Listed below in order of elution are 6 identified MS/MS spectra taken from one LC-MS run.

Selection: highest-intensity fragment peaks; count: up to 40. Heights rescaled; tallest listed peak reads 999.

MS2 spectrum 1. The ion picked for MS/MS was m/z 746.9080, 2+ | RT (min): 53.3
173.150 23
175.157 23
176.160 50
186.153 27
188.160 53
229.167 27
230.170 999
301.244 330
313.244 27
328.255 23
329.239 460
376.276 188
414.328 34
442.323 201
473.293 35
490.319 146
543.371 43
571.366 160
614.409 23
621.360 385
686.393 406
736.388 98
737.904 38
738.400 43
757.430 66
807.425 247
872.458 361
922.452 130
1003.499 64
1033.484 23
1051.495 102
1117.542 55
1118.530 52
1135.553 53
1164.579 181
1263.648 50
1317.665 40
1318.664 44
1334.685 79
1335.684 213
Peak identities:
- y1 +K(tmt), 376.276
- y2 +N, 490.319
- y3 +M, 621.360
- y4 +D, 736.388
- y5 +A, 807.425
- y6 +D, 922.452
- y7 +E, 1051.495
- y8 +L, 1164.579
- b1 +(tmt)-V, 329.239
- b2 +L, 442.323
- b3 +E, 571.366
- b4 +D, 686.393
- b5 +A, 757.430
- b6 +D, 872.458
- b7 +M, 1003.499
- b8 +N, 1117.542
- y2-NH3, 473.293
- y7-H2O, 1033.484
- a1, 301.244
- a2, 414.328
- a3, 543.371
- precursor-H2O++, 737.904
- precursor-NH3++, 738.400
- intact tag, 230.170
Proposed peptide: (tmt)-VLEDADMNK(tmt) - almost certain, 99%

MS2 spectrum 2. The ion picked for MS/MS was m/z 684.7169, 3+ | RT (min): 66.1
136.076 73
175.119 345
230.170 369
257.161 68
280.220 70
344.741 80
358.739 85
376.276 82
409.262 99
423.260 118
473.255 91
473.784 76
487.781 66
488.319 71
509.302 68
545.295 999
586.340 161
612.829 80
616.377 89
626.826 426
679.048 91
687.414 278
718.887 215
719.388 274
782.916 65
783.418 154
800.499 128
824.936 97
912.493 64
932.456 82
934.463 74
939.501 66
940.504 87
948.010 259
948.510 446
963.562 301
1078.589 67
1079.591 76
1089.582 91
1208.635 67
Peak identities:
- y1 +R, 175.119
- y4 +TLV, 488.319
- y5 +Q, 616.377
- y6 +A, 687.414
- y7 +I, 800.499
- y8 +Y, 963.562
- y9 +D, 1078.589
- b2++ +(tmt)-K(tmt)E, 358.739
- b3++ +E, 423.260
- b4++ +E, 487.781
- b5 +D, 1089.582
- b5++, 545.295
- b6++ +Y, 626.826
- b8++ +IA, 718.887
- b9++ +Q, 782.916
- y2-NH3, 257.161
- precursor-NH3+++, 679.048
- immonium Y, 136.076
- intact tag, 230.170
- b8++ 13C, 719.388
- y9 13C, 1079.591
Proposed peptide: (tmt)-K(tmt)EEEDYIAQTLVR - almost certain, 99%

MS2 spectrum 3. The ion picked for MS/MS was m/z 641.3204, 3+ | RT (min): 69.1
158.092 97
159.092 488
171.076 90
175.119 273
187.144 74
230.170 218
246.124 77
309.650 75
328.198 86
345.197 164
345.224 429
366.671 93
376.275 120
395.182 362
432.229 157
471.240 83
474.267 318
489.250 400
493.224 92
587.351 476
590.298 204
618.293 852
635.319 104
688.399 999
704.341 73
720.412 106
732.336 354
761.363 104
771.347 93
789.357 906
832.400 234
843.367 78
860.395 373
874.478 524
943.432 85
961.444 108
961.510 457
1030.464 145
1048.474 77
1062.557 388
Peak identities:
- y1 +R, 175.119
- y3 +GL, 345.224
- y4 +E, 474.267
- y5 +L, 587.351
- y6 +T, 688.399
- y7 +W, 874.478
- y8 +S, 961.510
- y9 +T, 1062.557
- b1 +(tmt)-D, 345.197
- b2 +S, 432.229
- b3 +G, 489.250
- b4 +E, 618.293
- b5 +N, 732.336
- b6 +G, 789.357
- b7 +A, 860.395
- b8 +T, 961.444
- b9 +S, 1048.474
- y1-NH3, 158.092
- y3-NH3, 328.198
- b3-H2O, 471.240
- b6-H2O, 771.347
- b7-NH3, 843.367
- b8-H2O, 943.432
- b9-H2O, 1030.464
- a4, 590.298
- a5, 704.341
- a6, 761.363
- a7, 832.400
- precursor-H2O+++, 635.319
- immonium W, 159.092
- intact tag, 230.170
Proposed peptide: (tmt)-DSGENGATSWTLEGLR - almost certain, 99%

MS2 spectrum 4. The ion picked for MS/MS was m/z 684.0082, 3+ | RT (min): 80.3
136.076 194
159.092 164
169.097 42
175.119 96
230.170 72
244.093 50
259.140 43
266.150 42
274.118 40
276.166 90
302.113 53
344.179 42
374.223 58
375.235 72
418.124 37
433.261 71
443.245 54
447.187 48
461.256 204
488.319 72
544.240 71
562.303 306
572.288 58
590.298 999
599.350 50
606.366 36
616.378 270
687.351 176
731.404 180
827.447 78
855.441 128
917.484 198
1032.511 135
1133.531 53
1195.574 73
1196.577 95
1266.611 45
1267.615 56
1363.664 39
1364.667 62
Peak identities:
- y1 +R, 175.119
- y2 +T, 276.166
- y3 +V, 375.235
- y4 +L, 488.319
- y5 +Q, 616.378
- y6 +D, 731.404
- y7 +W, 917.484
- y8 +D, 1032.511
- y9 +Y, 1195.574
- y10 +A, 1266.611
- y11 +P, 1363.664
- b2 +(tmt)-SG, 374.223
- b3 +S, 461.256
- b4 +E, 590.298
- b5 +P, 687.351
- b7 +PA, 855.441
- b9 +YD, 1133.531
- y2-NH3, 259.140
- y5-NH3, 599.350
- b3-H2O, 443.245
- b4-H2O, 572.288
- a3, 433.261
- a4, 562.303
- a7, 827.447
- PA internal, 169.097
- DQ internal, 244.093
- PPA internal, 266.150
- DW-CO internal, 274.118
- DW internal, 302.113
- PAYD internal, 447.187
- PPAYD internal, 544.240
- immonium Y, 136.076
- immonium W, 159.092
- intact tag, 230.170
- y9 13C, 1196.577
- y10 13C, 1267.615
- y11 13C, 1364.667
Proposed peptide: (tmt)-SGSEPPAYDWDQLVTR - almost certain, 99%

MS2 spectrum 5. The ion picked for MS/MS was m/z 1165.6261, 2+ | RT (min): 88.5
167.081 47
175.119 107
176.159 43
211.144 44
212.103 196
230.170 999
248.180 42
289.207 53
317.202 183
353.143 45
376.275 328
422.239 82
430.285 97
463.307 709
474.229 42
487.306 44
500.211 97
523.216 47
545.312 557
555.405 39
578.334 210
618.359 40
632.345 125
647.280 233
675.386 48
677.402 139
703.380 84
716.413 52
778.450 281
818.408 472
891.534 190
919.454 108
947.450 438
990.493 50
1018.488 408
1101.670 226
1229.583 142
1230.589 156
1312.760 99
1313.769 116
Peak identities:
- y1 +K(tmt), 376.275
- y2 +S, 463.307
- y3 +D, 578.334
- y4 +V, 677.402
- y5 +T, 778.450
- y6 +L, 891.534
- y8 +PL, 1101.670
- y10 +PN, 1312.760
- b1 +(tmt)-S, 317.202
- b2 +I, 430.285
- b3 +D, 545.312
- b4 +S, 632.345
- b5 +A, 703.380
- b6 +D, 818.408
- b7 +E, 947.450
- b8 +A, 1018.488
- b10 +PN, 1229.583
- a1, 289.207
- a5, 675.386
- a7, 919.454
- a8, 990.493
- PL internal, 211.144
- PN internal, 212.103
- PNPL internal, 422.239
- intact tag, 230.170
- b10 13C, 1230.589
- y10 13C, 1313.769
Proposed peptide: (tmt)-SIDSADEAPNPLLTVDSK(tmt) - almost certain, 99%

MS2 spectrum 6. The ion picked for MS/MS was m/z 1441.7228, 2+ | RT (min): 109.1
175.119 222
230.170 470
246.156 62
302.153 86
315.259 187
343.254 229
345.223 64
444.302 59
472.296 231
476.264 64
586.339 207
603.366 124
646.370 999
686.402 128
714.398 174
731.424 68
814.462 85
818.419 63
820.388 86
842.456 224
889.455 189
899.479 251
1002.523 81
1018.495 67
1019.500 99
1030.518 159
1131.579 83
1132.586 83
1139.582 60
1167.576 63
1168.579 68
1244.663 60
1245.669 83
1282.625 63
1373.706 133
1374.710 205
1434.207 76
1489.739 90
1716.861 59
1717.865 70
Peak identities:
- y1 +R, 175.119
- y2 +A, 246.156
- y3 +V, 345.223
- y4 +M, 476.264
- y6 +GI, 646.370
- y8 +GD, 818.419
- y9 +A, 889.455
- y10 +E, 1018.495
- y11 +I, 1131.579
- y12 +I, 1244.663
- y13 +E, 1373.706
- b1 +(tmt)-I, 343.254
- b2 +E, 472.296
- b3 +N, 586.339
- b4 +Q, 714.398
- b5 +Q, 842.456
- b6 +G, 899.479
- b7 +M, 1030.518
- b8 +H, 1167.576
- a1, 315.259
- a2, 444.302
- a4, 686.402
- a5, 814.462
- a7, 1002.523
- a8, 1139.582
- GIM internal, 302.153
- intact tag, 230.170
- y11 13C, 1132.586
- b8 13C, 1168.579
- y12 13C, 1245.669
- y13 13C, 1374.710
Proposed peptide: (tmt)-IENQQGMHNLDEIIEAGDGIMVAR - almost certain, 99%

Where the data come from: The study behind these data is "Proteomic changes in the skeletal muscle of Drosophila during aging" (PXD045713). Organism: Drosophila melanogaster. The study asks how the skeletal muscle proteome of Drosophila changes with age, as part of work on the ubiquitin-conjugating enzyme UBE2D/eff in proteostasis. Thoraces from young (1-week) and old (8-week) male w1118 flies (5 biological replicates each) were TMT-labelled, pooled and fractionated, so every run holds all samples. Sample conditions: run type: fraction series; strain: w1118; material: thorax (skeletal muscle), male; mixed conditions: age 1 week and 8 weeks; fraction: 9. The digest was prepared with trypsin. Spectra were acquired by HCD fragmentation; the instrument was Orbitrap Fusion.